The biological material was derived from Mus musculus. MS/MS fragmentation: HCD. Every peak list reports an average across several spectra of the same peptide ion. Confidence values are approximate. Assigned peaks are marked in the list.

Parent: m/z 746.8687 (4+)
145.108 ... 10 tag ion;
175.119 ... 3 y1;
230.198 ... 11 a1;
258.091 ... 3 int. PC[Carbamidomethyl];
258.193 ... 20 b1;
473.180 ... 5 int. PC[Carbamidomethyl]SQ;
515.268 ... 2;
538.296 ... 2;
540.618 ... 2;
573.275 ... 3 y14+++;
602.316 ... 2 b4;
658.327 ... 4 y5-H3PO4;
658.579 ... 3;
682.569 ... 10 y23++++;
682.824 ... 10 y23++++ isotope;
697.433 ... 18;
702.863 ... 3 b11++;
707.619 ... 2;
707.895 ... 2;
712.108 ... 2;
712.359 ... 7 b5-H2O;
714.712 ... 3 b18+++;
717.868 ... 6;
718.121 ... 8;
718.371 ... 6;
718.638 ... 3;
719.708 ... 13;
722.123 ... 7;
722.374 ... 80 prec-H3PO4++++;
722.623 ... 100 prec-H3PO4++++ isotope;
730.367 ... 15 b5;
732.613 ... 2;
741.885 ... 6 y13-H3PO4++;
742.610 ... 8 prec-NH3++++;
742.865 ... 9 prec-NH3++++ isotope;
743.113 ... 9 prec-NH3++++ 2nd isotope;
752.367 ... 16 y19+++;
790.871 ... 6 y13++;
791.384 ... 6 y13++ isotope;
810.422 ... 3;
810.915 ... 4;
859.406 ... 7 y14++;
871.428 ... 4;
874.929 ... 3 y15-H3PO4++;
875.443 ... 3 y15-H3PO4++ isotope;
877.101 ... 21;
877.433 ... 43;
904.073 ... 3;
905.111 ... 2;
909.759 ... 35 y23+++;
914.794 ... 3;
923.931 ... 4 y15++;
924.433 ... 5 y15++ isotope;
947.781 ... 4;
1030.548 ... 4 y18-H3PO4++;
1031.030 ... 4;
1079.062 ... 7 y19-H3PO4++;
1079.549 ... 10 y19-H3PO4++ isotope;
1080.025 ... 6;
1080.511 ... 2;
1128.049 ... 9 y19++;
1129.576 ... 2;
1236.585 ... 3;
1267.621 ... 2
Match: [iTRAQ4plex]-IPC[Carbamidomethyl]SQPPTIEHGSINLPRSS[Phospho]EERR - 65% / [iTRAQ4plex]-IPC[Carbamidomethyl]SQPPTIEHGSINLPRS[Phospho]SEERR - 20% / [iTRAQ4plex]-IPC[Carbamidomethyl]SQPPTIEHGS[Phospho]INLPRSSEERR - 15%
Source protein: Complement factor H (Cfh, P06909)
Residues: 865-888